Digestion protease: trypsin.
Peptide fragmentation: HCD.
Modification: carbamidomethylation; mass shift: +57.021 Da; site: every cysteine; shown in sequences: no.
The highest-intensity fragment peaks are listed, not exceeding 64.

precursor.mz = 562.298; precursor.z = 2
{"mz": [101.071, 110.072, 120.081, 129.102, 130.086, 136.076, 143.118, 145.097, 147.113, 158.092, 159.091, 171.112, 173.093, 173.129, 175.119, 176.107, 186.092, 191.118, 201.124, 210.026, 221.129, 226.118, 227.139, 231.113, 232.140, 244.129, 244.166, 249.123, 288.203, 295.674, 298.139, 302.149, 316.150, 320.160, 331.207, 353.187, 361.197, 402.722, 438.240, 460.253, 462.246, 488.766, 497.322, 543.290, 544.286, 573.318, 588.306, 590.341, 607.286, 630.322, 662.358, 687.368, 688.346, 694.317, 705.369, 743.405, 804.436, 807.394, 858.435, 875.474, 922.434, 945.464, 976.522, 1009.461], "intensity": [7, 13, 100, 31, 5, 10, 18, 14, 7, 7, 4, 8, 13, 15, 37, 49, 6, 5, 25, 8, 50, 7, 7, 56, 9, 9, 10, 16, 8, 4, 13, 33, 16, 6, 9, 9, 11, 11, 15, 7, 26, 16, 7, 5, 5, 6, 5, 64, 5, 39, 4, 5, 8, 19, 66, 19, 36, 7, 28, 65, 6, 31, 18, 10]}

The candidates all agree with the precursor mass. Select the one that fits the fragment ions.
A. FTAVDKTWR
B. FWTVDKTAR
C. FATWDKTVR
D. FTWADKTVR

Answer: A (FTAVDKTWR).

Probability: 99%
Peak assignments: 175.119 = y1, 361.197 = y2, 462.246 = y3, 590.341 = y4, 295.674 = y4++, 705.369 = y5, 353.187 = y5++, 804.436 = y6, 402.722 = y6++, 875.474 = y7, 438.240 = y7++, 976.522 = y8, 488.766 = y8++, 249.123 = b2, 320.160 = b3, 158.092 = y1-NH3, 573.318 = y4-NH3, 688.346 = y5-NH3, 231.113 = b2-H2O, 302.149 = b3-H2O, 221.129 = a2, 143.118 = int AV-CO, 145.097 = int TA-CO, 171.112 = int AV, 173.093 = int TA, 244.129 = int DK, 120.081 = Imm-F, 159.091 = Imm-W